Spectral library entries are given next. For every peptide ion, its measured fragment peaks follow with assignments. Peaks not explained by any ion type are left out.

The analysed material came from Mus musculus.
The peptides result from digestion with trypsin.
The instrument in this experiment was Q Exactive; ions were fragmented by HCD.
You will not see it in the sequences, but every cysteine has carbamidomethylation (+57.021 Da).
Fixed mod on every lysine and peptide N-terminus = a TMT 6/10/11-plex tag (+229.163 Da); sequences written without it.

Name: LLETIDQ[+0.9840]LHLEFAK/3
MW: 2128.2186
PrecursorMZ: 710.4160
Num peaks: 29
102.055 7 immonium E
110.072 100 immonium H
120.081 15 immonium F
215.139 3 int(TI)
223.156 13 int(LH-CO)
230.171 67 intact tag
243.134 2 int(LE)
245.077 7 int(DQ[+0.9840])
251.151 16 int(LH)
315.260 14 a1
330.167 2 int(TID)
343.255 23 b1
376.276 44 y1
380.194 3 int(Q[+0.9840]LH)
447.314 24 y2
456.339 13 b2
585.381 17 b3
594.382 28 y3
647.362 7 b9^2
668.418 6 b4-H2O
686.430 15 b4
705.411 6 y4-H2O
723.424 32 y4
799.513 7 b5
836.508 19 y5
914.541 28 b6
1043.584 26 b7
1156.672 12 b8
1157.671 14 b8 iso1
P(correct): 0.99

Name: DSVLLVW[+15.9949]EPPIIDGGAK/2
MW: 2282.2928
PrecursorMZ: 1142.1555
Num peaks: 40
183.150 7 int(PI-CO)
211.144 5 int(PI)
230.170 39 intact tag
308.197 7 int(PPI)
314.113 1 int(W[+15.9949]E-H2O)
332.124 2 int(W[+15.9949]E)
345.197 32 b1
376.276 30 y1
404.235 19 a2
414.220 7 b2-H2O
421.281 4 int(PPII)
432.229 55 b2
447.313 9 y2
503.303 27 a3
504.339 6 y3
513.289 8 b3-H2O
531.298 69 b3
536.308 6 int(PPIID)
548.833 3 y9^2
549.332 4 y9^2 iso1
561.356 75 y4
616.387 15 a4
626.373 3 b4-H2O
644.382 100 b4
676.383 14 y5
729.471 7 a5
739.454 2 b5-H2O
757.466 64 b5
789.467 9 y6
828.539 2 a6
856.535 28 b6
999.605 6 y8
1058.608 6 b7
1059.612 6 b7 iso1
1078.641 3 y9-H2O
1096.657 30 y9
1187.650 5 b8
1188.653 5 b8 iso1
1207.682 3 y10-H2O
1427.778 1 y11
P(correct): 0.90

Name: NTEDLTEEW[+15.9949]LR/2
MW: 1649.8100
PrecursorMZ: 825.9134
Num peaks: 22
102.055 8 immonium E
112.087 9 immonium R-NH3
158.093 19 y1-NH3
175.119 64 y1
230.170 100 intact tag
271.177 7 y2-NH3
288.204 7 y2
316.219 14 a1
344.213 28 b1
445.261 10 b2
490.278 22 y3
574.302 15 b3
619.318 23 y4
689.331 64 b4
802.414 16 b5
817.405 9 p-NH3^2
885.456 7 b6-H2O
903.461 8 b6
962.494 39 y7
1032.509 12 b7
1033.507 12 b7 iso1
1161.549 16 b8
P(correct): 0.90